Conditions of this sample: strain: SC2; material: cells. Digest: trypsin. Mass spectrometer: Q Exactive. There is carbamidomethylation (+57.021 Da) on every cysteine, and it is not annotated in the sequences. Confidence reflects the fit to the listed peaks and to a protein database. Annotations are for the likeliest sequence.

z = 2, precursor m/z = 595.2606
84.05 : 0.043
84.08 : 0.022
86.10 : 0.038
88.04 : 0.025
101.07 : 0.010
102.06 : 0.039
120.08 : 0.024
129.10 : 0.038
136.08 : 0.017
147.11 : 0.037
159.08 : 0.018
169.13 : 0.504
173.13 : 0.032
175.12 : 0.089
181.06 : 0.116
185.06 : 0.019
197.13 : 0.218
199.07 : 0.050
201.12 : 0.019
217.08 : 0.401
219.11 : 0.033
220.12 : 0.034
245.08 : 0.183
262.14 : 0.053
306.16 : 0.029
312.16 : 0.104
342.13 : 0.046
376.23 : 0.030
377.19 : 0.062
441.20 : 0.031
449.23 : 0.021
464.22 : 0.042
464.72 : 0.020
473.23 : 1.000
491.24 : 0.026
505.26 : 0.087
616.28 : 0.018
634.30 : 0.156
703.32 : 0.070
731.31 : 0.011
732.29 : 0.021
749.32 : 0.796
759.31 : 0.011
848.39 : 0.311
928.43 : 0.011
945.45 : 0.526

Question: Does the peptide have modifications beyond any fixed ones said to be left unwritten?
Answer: No.

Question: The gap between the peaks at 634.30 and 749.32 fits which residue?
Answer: The interval measures 115.02 and matches aspartate (D), residue mass 115.03.

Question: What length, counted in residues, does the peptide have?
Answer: Peptide length = 10 residues.

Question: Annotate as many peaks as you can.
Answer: 175.12: y1+ +R, 306.16: y2+ +M, 505.26: y4+ +QA, 634.30: y5+ +E, 749.32: y6+ +D, 848.39: y7+ +V, 945.45: y8+ +P, 473.23: y8++, 245.08: b2+ +DE, 342.13: b3+ +P, 441.20: b4+ +V, 616.28: y5-H2O+, 731.31: y6-H2O+, 732.29: y6-NH3+, 464.22: y8-H2O++, 464.72: y8-NH3++, 88.04: a1+, 217.08: a2+, 169.13: int. PV-CO, 197.13: int. PV, 312.16: int. PVD, 84.05: imm. E-H2O, 101.07: imm. Q, 102.06: imm. E

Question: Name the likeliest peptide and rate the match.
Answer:
1. DEPVDEQAMR, 99%

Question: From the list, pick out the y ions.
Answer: y1, y2, y4, y5, y6, y7 and y8.

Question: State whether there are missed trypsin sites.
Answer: No.

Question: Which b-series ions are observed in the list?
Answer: b2, b3 and b4.

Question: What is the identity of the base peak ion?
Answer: That peak, m/z 473.23, is y8++: the last 8 residues (PVDEQAMR), charge 2+.